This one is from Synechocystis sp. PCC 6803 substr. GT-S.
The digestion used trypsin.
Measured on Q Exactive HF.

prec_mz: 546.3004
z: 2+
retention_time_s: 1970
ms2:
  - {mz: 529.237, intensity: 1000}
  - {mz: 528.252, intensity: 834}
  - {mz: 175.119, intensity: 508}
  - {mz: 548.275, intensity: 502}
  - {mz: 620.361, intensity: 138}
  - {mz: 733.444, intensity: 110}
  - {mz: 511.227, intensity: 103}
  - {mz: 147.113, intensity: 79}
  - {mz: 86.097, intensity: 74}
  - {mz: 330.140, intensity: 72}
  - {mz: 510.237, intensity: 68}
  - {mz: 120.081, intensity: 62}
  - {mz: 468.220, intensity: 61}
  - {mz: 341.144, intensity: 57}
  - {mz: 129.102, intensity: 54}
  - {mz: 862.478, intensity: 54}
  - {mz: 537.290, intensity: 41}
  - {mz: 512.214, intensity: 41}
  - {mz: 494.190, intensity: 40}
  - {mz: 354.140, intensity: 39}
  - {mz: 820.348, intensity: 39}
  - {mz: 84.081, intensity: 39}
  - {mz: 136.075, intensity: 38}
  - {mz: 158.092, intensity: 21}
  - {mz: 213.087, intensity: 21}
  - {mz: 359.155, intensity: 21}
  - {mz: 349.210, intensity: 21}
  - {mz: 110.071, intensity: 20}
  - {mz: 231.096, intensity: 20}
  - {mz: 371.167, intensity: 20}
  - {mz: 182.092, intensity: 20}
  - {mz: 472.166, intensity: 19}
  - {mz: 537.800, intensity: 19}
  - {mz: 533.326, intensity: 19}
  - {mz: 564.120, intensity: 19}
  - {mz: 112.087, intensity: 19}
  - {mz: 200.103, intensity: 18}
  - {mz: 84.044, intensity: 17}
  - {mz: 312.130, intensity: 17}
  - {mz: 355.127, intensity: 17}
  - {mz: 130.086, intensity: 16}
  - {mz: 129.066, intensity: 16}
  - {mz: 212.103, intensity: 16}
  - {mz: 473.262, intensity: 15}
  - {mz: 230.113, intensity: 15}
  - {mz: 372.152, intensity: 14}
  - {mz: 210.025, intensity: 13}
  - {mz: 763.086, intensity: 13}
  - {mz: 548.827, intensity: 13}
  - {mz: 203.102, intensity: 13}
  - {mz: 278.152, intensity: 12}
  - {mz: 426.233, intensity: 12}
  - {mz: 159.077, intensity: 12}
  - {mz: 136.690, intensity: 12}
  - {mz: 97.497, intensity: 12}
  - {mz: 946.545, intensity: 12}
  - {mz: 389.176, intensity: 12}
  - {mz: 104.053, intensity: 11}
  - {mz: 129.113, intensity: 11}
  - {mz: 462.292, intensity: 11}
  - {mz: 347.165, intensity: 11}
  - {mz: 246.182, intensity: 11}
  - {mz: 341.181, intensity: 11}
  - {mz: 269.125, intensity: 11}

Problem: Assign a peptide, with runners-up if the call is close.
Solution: AGTEISAITTK [0.99]

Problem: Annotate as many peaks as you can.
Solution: 84.044 [immonium E-H2O]; 84.081 [immonium K-NH3]; 86.097 [immonium L/I]; 129.066 [b2]; 129.102 [y1-H2O]; 130.086 [y1-NH3]; 147.113 [y1]; 212.103 [b3-H2O]; 230.113 [b3]; 341.144 [b4-H2O]; 349.210 [y3]; 359.155 [b4]; 462.292 [y4]; 473.262 [y9-H2O 2+]; 533.326 [y5]; 537.290 [precursor-H2O 2+]; 620.361 [y6]; 733.444 [y7]

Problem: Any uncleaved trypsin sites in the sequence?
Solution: None present.

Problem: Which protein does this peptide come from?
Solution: Cyanate hydratase (cynS, Q55367), residues 2 to 12.

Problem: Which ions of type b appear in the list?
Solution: b2, b3 and b4.